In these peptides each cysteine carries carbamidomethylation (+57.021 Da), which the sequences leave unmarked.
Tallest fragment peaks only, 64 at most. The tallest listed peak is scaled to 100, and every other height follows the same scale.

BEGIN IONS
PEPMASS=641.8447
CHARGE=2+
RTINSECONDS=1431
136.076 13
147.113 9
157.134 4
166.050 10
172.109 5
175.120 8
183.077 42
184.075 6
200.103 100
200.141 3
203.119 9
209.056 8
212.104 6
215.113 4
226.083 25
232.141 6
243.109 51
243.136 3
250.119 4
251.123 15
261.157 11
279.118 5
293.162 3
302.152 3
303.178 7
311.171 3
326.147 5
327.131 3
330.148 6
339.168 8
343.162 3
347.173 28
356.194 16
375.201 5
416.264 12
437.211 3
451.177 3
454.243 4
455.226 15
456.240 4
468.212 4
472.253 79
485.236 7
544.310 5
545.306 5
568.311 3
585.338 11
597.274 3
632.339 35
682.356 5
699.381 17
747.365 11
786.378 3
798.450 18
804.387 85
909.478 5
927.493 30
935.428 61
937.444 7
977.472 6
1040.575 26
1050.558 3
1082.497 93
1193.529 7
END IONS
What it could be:
- NQLEVNLPNNK 99%
Formula: C54H91N17O19
Matched intensity: 36%
Bonds covered: 9 of 10
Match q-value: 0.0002
Measured neutral mass: 1281.675 Da
Order not fixed by the main ion series: N1-Q2
Interpreted peaks: 147.113 [y1]; 215.113 [a2]; 226.083 [b2-NH3]; 243.109 [b2]; 261.157 [y2]; 326.147 [internal PNN]; 339.168 [b3-NH3]; 343.162 [internal EVN]; 356.194 [b3]; 375.201 [y3]; 454.243 [y4-H2O]; 455.226 [y4-NH3]; 468.212 [b4-NH3]; 472.253 [y4]; 485.236 [b4]; 568.311 [y5-NH3]; 585.338 [y5]; 682.356 [y6-NH3]; 699.381 [y6]; 798.450 [y7]; 909.478 [y8-H2O]; 927.493 [y8]; 1040.575 [y9]
Apparently also in the isolation window: AQFMGDSELAGR, charge 2, m/z 641.30; its peaks: 175.120 [y1]; 200.103 [b2]; 232.141 [y2]; 303.178 [y3]; 347.173 [b3]; 416.264 [y4]; 545.306 [y5]; 632.339 [y6]; 747.365 [y7]; 804.387 [y8]; 935.428 [y9]; 1082.497 [y10]

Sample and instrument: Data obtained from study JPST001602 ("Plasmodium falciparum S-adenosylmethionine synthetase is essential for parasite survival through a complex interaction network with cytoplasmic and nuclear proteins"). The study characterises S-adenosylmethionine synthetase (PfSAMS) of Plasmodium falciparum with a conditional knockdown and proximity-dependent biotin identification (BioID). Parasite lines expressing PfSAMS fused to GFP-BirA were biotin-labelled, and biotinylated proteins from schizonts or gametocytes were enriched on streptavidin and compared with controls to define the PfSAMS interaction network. Enzymatic digestion was performed using trypsin. Frag. method: HCD.